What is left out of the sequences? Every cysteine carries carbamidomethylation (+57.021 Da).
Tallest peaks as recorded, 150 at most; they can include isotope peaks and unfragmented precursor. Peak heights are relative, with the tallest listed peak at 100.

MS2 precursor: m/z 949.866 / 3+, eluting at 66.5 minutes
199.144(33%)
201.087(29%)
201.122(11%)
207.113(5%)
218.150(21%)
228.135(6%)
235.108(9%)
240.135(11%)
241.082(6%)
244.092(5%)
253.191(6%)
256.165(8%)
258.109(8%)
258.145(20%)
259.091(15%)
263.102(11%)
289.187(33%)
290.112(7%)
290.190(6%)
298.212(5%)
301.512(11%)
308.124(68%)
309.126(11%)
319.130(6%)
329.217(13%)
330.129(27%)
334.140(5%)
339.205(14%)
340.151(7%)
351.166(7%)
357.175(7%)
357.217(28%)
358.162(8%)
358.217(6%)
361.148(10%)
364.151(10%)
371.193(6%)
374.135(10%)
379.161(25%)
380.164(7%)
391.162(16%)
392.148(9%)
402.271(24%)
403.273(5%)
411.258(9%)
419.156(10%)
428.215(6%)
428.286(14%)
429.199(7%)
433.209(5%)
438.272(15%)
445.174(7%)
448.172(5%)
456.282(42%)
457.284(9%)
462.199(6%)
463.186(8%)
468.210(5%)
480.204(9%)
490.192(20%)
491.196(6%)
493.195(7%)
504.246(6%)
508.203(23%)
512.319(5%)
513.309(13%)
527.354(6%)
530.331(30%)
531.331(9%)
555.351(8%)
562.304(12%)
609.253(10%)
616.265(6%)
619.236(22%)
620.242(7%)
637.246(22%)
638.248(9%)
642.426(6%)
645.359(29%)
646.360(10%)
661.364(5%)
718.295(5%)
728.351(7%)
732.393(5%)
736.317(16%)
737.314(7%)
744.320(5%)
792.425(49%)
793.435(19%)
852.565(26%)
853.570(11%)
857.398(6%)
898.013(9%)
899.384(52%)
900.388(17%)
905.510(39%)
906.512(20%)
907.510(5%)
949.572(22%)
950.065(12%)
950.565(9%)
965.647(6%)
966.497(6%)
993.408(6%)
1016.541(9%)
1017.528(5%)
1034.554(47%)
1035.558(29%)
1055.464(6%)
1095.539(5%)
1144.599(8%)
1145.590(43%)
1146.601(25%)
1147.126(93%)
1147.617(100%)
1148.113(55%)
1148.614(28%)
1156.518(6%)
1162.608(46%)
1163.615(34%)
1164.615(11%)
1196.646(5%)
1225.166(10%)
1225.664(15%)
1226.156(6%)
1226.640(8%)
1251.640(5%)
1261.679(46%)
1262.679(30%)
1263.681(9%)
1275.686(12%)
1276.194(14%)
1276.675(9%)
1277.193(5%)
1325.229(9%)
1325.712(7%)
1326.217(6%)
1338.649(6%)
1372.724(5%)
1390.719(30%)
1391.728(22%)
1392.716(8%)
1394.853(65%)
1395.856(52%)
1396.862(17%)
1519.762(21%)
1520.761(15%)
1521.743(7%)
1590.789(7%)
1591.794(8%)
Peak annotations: 642.426: y6; 852.565: y8 +PL; 965.647: y9 +L; 1394.853: y13; 898.013: y16++ +RED; 1034.554: y19++ +TGD; 1147.126: y22++ +PGA; 1196.646: y23++ +V; 1225.166: y24++ +G; 1275.686: y25++ +T; 1325.229: y26++ +V; 199.144: b2 +VV; 298.212: b3 +V; 456.282: b5 +TG; 555.351: b6 +V; 438.272: b5-H2O; 1590.789: b17-NH3; 428.286: a5; 527.354: a6; 240.135: internal VTG-H2O; 258.145: internal VTG; 339.205: internal QLP; 457.284: b5 13C; 853.570: y8 13C; 1225.664: y24++ 13C; 1226.156: y24++ 13C2; 1276.194: y25++ 13C; 1395.856: y13 13C; 1396.862: y13 13C2; 1591.794: b17-NH3 13C
Peptide candidates:
* VVVTGVPGATGDREDPGFQLPLGLLALR (prob. 90%)
Mods: none
Molecular formula: C128H211N35O38
Cleavages seen: 11 of 27
Protein's organism: Streptomyces peucetius
Neutral mass: 2846.576 Da
Stretches of unproven order: P7-A9, T10-D12, R13-D15, P16-Q19, P21-L22, G23-R28
Probable co-eluting peptide: SGYAEEVQELFDQLAAK, charge 2, m/z 949.47; its peaks: 218.150: y2; 289.187: y3; 308.124: b3; 379.161: b4; 402.271: y4; 508.203: b5; 530.331: y5; 637.246: b6; 645.359: y6; 736.317: b7; 792.425: y7; 905.510: y8; 1162.608: y10; 1261.679: y11; 1390.719: y12; 1519.762: y13

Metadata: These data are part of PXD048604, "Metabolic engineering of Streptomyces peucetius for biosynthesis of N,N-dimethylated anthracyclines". The sample analysed here came from Streptomyces peucetius subsp. caesius. The industrial Streptomyces peucetius strain G001 was engineered with aclarubicin and rhodomycin pathway genes and a dnrS deletion to produce N,N-dimethylated anthracyclines. Label-free quantitative proteomics of the engineered strain MAG304, grown in E1 medium and harvested after 2, 3 or 4 days, was used to check whether the P450 DoxA is abundant enough. Protease for the digest: trypsin. Note that the data were acquired on Q Exactive HF with HCD fragmentation.